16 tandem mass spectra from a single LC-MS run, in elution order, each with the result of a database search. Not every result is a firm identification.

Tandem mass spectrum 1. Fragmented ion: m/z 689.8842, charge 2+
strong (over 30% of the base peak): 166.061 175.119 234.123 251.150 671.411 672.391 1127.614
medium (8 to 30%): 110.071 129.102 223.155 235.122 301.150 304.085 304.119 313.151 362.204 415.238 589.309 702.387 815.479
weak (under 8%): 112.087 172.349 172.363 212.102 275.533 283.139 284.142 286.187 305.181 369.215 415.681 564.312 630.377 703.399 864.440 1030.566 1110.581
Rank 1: LHPNTIIANQTR picked at isotope +1
ID confidence: very strong, 99%
Annotated peaks: 110.071 H immonium | 112.087 R-NH3 immonium | 175.119 y1 | 212.102 int. PN | 223.155 a2 | 251.150 b2 | 313.151 int. PNT | 564.312 y10++ | 589.309 y5 | 702.387 y6 | 815.479 y7 | 1030.566 y9 | 1110.581 y10-NH3 | 1127.614 y10

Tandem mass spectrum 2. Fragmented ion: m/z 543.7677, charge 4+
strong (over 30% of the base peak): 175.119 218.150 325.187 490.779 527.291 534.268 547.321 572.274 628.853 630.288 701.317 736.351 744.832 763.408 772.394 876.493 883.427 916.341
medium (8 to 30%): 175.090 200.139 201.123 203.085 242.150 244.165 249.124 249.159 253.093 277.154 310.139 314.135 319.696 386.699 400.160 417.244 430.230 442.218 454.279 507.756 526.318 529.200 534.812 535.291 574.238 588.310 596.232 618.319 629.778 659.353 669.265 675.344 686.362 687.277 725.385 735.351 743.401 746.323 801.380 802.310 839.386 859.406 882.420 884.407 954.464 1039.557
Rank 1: FDHETGNN[Deamidated]YIVRPTPPDAK
ID confidence: strong, 85%
Alternative assignments: FDHETGN[Deamidated]NYIVRPTPPDAK (very weak, 10%)
Annotated peaks for the leading candidate: 200.139 y2-H2O | 201.123 y2-NH3 | 218.150 y2 | 310.139 int. PPD | 400.160 b3 | 430.230 y4 | 454.279 int. VRPT | 490.779 y9++ | 527.291 y5 | 529.200 b4 | 547.321 y10++ | 628.853 y11++ | 669.265 b6-H2O | 686.362 y12++ | 687.277 b6 | 725.385 y7 | 916.341 b8

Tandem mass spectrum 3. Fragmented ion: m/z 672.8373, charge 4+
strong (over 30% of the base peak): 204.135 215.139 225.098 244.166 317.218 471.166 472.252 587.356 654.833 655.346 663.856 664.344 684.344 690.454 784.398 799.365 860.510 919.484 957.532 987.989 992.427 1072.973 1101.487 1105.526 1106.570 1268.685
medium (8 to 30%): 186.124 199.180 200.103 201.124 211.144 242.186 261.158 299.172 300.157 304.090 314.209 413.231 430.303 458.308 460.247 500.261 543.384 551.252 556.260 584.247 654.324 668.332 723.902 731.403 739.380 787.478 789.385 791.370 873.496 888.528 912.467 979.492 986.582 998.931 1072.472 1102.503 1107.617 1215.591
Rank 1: HSMDIKDEERNPQTDEAFLLLGK picked at isotope +2
ID confidence: strong, 90%
Annotated peaks: 186.124 y2-H2O | 204.135 y2 | 225.098 b2 | 317.218 y3 | 430.303 y4 | 471.166 b4 | 543.384 y5 | 584.247 b5 | 690.454 y6 | 739.380 y19+++ | 873.496 y8-NH3 | 979.492 y17-NH3++ | 987.989 y17++ | 998.931 b17++ | 1072.472 b18++ | 1072.973 b18++ M+1

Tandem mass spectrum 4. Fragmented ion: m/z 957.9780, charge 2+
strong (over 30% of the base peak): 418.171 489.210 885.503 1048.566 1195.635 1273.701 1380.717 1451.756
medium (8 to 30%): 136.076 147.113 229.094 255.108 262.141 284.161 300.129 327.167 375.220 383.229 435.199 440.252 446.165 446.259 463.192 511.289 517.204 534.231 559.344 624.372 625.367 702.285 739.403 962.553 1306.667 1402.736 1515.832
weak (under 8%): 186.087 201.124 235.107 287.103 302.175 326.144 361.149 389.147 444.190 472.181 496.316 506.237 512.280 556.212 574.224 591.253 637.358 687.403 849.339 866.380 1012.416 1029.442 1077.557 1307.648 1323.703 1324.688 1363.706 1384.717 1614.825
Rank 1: AGGNYAGQFYPTQLAIDK picked at isotope +1
ID confidence: very strong, 99%
Annotated peaks: 136.076 Y immonium | 147.113 y1 | 186.087 b3 | 229.094 int. GGN | 235.107 int. YA | 262.141 y2 | 300.129 b4 | 327.167 int. PTQ | 375.220 y3 | 435.199 a5 | 440.252 int. PTQL | 446.165 b5-NH3 | 446.259 y4 | 463.192 b5 | 506.237 a6 | 511.289 int. PTQLA | 517.204 b6-NH3 | 534.231 b6 | 559.344 y5 | 574.224 b7-NH3 | 591.253 b7 | 624.372 int. PTQLAI | 687.403 y6 | 702.285 b8-NH3 | 866.380 b9 | 885.503 y8 | 1012.416 b10-NH3 | 1029.442 b10 | 1048.566 y9 | 1195.635 y10 | 1306.667 y11-NH3 | 1323.703 y11 | 1380.717 y12 | 1451.756 y13 | 1614.825 y14

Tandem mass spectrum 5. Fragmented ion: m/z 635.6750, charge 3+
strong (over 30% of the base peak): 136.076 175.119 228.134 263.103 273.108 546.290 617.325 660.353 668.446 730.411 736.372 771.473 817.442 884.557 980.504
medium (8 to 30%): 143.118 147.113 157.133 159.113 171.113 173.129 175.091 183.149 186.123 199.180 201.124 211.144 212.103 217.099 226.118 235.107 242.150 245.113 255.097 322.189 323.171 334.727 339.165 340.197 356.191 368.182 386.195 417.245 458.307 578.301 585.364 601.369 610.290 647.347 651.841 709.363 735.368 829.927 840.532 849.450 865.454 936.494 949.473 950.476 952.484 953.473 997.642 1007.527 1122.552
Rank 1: GGIQLDPNKYSIAELER picked at isotope +2
ID confidence: very strong, 99%
Annotated peaks: 136.076 Y immonium | 175.119 y1 | 228.134 b3 | 339.165 b4-NH3 | 340.197 int. PNK | 356.191 b4 | 417.245 y3 | 546.290 y4 | 617.325 y5 | 651.841 y11-NH3++ | 660.353 y11++ | 730.411 y6 | 735.368 b14-NH3++ | 817.442 y7 | 829.927 y14-NH3++ | 980.504 y8

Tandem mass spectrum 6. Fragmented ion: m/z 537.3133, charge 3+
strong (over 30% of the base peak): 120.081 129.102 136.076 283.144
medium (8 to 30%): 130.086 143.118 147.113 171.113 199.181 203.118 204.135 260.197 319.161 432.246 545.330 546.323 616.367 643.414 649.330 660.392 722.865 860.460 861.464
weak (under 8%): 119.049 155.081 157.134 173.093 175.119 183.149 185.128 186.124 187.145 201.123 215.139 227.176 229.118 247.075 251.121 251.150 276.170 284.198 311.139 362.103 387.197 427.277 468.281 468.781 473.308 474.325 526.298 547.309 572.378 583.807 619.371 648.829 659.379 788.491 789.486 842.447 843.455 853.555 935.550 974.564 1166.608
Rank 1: AVIIDDEPLAVNVIK picked at isotope +1
ID confidence: very strong, 99%
Annotated peaks: 129.102 y1-H2O | 130.086 y1-NH3 | 143.118 a2 | 147.113 y1 | 171.113 b2 | 260.197 y2 | 284.198 b3 | 427.277 y8++ | 473.308 y4 | 572.378 y5 | 643.414 y6 | 853.555 y8

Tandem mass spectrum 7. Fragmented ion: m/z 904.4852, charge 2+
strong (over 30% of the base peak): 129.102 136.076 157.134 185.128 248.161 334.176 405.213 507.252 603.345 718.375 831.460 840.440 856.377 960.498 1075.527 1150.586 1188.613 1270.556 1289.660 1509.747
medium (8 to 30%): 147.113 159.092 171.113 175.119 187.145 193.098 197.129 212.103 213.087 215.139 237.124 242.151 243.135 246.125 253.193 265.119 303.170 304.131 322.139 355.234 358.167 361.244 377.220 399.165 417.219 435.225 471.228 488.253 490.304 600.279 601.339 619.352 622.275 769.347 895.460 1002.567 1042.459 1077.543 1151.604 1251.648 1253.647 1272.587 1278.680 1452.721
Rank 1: LAIGYTLDELDNQITK picked at isotope +1
ID confidence: very strong, 99%
Annotated peaks: 129.102 y1-H2O | 136.076 Y immonium | 147.113 y1 | 157.134 a2 | 171.113 int. IG | 185.128 b2 | 187.145 int. TL-CO | 197.129 int. TL-H2O | 215.139 int. TL | 237.124 int. YT-CO | 242.151 int. QI | 243.135 int. EL | 248.161 y2 | 265.119 int. YT | 304.131 int. GYT-H2O | 322.139 int. GYT | 334.176 int. IGY | 355.234 b4 | 361.244 y3 | 405.213 int. AIGY | 435.225 int. IGYT | 601.339 b6-H2O | 603.345 y5 | 619.352 b6 | 718.375 y6 | 831.460 y7 | 895.460 precursor-NH3++ | 960.498 y8 | 1075.527 y9 | 1188.613 y10 | 1289.660 y11 | 1452.721 y12 | 1509.747 y13

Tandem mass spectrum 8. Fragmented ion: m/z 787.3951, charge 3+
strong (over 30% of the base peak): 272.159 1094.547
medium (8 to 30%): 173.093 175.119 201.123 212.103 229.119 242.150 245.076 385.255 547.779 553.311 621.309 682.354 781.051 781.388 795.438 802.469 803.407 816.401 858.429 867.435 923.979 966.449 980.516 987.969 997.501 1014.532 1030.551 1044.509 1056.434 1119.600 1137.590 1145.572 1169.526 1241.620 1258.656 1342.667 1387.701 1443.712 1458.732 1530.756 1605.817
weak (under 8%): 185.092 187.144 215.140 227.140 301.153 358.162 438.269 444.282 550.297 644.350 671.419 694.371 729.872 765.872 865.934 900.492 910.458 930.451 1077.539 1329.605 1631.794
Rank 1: TGILDEVTSTTFPSDIESYRK picked at isotope +1
ID confidence: very strong, 99%
Annotated peaks: 185.092 int. PS | 201.123 int. VT | 229.119 int. LD | 245.076 int. DE | 272.159 b3 | 358.162 int. LDE | 547.779 y9++ | 553.311 y4 | 621.309 y10++ | 682.354 y5 | 765.872 y13++ | 781.051 precursor-H2O+++ | 781.388 precursor-NH3+++ | 795.438 y6 | 816.401 y14++ | 865.934 y15++ | 910.458 y7 | 930.451 y16++ | 987.969 y17++ | 997.501 y8 | 1044.509 y18++ | 1094.547 y9 | 1241.620 y10 | 1342.667 y11 | 1443.712 y12 | 1530.756 y13 | 1631.794 y14

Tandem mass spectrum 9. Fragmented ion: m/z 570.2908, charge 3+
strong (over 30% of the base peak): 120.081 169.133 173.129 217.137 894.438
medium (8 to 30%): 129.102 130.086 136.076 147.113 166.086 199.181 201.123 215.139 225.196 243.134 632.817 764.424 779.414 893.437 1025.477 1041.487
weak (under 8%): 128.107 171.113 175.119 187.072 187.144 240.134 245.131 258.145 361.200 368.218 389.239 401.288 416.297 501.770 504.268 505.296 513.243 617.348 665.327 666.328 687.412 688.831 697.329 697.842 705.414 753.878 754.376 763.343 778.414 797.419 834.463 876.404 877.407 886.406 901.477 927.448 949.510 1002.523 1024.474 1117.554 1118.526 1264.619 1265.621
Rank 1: TVIEFDTHFLDLEK picked at isotope +2
ID confidence: very strong, 99%
Annotated peaks: 120.081 F immonium | 129.102 y1-H2O | 130.086 y1-NH3 | 147.113 y1 | 173.129 a2 | 201.123 b2 | 258.145 y2-H2O | 389.239 y3 | 501.770 y8++ | 504.268 y4 | 513.243 int. HFLD | 617.348 y5 | 632.817 y10++ | 688.831 y11-NH3++ | 697.329 y11++ | 753.878 y12++ | 754.376 y12++ M+1 | 764.424 y6 | 901.477 y7 | 1002.523 y8 | 1117.554 y9 | 1264.619 y10 | 1265.621 y10 M+1

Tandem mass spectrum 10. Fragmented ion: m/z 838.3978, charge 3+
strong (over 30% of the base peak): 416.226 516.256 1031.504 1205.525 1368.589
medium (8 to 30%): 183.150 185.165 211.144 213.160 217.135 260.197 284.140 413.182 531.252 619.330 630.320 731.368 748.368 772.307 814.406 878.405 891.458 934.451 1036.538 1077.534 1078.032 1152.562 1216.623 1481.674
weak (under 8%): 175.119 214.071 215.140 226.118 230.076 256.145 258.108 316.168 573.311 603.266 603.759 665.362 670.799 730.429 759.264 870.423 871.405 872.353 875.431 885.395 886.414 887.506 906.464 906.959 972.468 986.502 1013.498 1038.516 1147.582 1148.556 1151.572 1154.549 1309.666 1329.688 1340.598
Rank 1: FSVLGNHDYGDYIPWETEELK picked at isotope +1
ID confidence: strong, 90%
Annotated peaks: 260.197 y2 | 316.168 b3-H2O | 413.182 int. PWE | 516.256 y8++ | 603.266 b11++ | 619.330 y5 | 748.368 y6 | 934.451 y7 | 1013.498 y8-H2O | 1031.504 y8 | 1205.525 b11 | 1340.598 a12 | 1368.589 b12 | 1481.674 b13

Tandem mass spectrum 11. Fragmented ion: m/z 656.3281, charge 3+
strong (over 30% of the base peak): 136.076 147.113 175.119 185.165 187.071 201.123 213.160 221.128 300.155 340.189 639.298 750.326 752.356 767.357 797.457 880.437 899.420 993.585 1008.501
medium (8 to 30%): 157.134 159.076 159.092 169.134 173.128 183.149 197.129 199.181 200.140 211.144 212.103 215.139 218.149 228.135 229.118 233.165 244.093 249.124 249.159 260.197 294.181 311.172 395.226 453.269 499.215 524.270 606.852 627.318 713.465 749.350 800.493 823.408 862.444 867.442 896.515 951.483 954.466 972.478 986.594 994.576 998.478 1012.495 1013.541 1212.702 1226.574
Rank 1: VGMPLEISMGALQDETFK picked at isotope +1
ID confidence: very strong, 99%
Annotated peaks: 147.113 y1 | 294.181 y2 | 340.189 int. PLE | 395.226 y3 | 453.269 int. PLEI | 524.270 y4 | 627.318 b6 | 639.298 y5 | 749.350 y6-H2O | 750.326 y6-NH3 | 767.357 y6 | 880.437 y7 | 951.483 y8 | 1008.501 y9 | 1226.574 y11

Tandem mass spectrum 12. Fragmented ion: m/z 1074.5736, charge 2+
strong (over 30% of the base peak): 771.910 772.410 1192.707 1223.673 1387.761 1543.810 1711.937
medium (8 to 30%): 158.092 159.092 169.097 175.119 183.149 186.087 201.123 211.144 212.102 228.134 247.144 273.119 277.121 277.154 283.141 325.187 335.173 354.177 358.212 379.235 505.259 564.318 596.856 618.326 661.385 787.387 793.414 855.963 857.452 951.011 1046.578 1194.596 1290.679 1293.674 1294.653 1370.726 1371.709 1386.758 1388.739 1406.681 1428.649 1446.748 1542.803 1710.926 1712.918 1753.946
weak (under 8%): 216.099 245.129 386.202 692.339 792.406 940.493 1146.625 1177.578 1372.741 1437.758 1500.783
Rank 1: IKGGWTDVDVIITMPSVMGK picked at isotope +1
ID confidence: very weak, 30%
Alternative assignments: VDDIKPSSRRYPAIIFDR (very weak, 20%); another sequence or form (weak, 50%)
Annotated peaks for the leading candidate: 159.092 W immonium | 335.173 y3 | 618.326 y6 | 857.452 b8 | 1290.679 y12 | 1372.741 y13-NH3

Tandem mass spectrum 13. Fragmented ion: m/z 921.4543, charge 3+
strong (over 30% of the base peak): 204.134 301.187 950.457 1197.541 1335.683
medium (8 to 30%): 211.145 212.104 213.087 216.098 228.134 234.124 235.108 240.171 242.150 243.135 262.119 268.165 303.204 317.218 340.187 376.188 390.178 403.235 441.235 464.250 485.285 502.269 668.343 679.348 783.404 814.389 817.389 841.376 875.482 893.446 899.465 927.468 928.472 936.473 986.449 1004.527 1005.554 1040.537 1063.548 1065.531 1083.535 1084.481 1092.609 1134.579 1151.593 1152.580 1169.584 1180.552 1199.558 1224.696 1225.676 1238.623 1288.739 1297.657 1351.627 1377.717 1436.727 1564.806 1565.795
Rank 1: VDTFDYQTNIPGIYAIGDVNTYPGK picked at isotope +1
ID confidence: strong, 90%
Annotated peaks: 204.134 y2 | 242.150 int. AIG | 268.165 int. IPG | 301.187 y3 | 464.250 y4 | 502.269 int. PGIYA | 679.348 y6 | 893.446 y8 | 950.457 y9 | 1063.548 y10 | 1083.535 y20-H2O++ | 1134.579 y11 | 1197.541 b10 | 1297.657 y12 | 1351.627 b12 | 1564.806 y15

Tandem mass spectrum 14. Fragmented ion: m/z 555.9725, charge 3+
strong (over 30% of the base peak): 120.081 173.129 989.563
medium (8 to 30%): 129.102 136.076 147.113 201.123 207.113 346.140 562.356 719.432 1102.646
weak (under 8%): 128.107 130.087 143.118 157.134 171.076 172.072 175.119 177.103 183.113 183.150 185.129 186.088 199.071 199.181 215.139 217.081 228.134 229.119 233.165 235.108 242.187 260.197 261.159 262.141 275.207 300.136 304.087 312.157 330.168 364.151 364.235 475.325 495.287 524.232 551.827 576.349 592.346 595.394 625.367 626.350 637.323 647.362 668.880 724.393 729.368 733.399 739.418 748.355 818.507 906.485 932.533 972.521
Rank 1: unknown

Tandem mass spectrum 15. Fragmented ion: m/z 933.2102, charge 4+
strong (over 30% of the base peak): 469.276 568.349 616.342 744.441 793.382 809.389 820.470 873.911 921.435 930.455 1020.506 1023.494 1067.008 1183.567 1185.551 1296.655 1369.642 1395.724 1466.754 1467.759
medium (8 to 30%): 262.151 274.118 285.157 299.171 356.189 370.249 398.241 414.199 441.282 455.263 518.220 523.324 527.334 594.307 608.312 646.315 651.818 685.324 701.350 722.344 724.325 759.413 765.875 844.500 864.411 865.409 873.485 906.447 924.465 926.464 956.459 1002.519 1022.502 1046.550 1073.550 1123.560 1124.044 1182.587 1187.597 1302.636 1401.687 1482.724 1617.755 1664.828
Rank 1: AINDYFKPAYADLLSWLESEVDNAEEKPTGVSR picked at isotope +2
ID confidence: very strong, 99%
Annotated peaks: 262.151 y2 | 274.118 int. SW | 299.171 b3 | 414.199 b4 | 594.307 y11++ | 616.342 y6 | 651.818 y12++ | 685.324 b12++ | 701.350 y13++ | 724.325 b6 | 744.441 y7 | 765.875 y14++ | 809.389 y15++ | 865.409 y16-NH3++ | 873.485 y8 | 873.911 y16++ | 921.435 y17-H2O++ | 926.464 b16-NH3++ | 930.455 y17++ | 1002.519 y9 | 1020.506 b9 | 1023.494 y18++ | 1067.008 y19++ | 1073.550 y10 | 1123.560 y20++ | 1183.567 b10 | 1187.597 y11 | 1302.636 y12 | 1369.642 b12 | 1401.687 y13 | 1482.724 b13 | 1617.755 y15 | 1664.828 b15-H2O

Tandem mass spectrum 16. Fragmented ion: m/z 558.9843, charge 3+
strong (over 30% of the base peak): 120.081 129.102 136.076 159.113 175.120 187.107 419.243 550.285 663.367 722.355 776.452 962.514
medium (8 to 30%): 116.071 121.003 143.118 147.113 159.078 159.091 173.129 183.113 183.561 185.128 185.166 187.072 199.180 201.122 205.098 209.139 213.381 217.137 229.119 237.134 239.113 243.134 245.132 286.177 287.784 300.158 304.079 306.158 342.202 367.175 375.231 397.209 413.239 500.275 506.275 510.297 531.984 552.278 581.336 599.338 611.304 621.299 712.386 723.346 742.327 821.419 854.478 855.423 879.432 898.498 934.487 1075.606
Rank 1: SVVELAIGEIIMLMR picked at isotope +1
ID confidence: very strong, 99%
Annotated peaks: 159.078 int. GE-CO | 159.113 a2 | 175.120 y1 | 185.128 int. LA | 187.072 int. GE | 187.107 b2 | 201.122 int. VE-CO | 217.137 int. IM-CO | 229.119 int. VE | 243.134 int. EL | 245.132 int. IM | 286.177 b3 | 300.158 int. IGE | 306.158 y2 | 342.202 int. VEL | 397.209 b4-H2O | 413.239 int. VELA | 419.243 y3 | 510.297 b5-H2O | 550.285 y4 | 581.336 b6-H2O | 599.338 b6 | 663.367 y5 | 776.452 y6 | 898.498 b9 | 962.514 y8 | 1075.606 y9

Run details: The sample comes from Maribacter sp. MAR_2009_72. The sample: strain: MAR_2009_72 (DSM 29384); material: cells; medium: HaHa_100V with 0.3 g/L casamino acids; treatment: galactose; dose: 2 g/L; time: harvest at OD600 0.25. The enzyme used for digestion was trypsin. The measurements used Q Exactive HF as the mass spectrometer and HCD for fragmentation.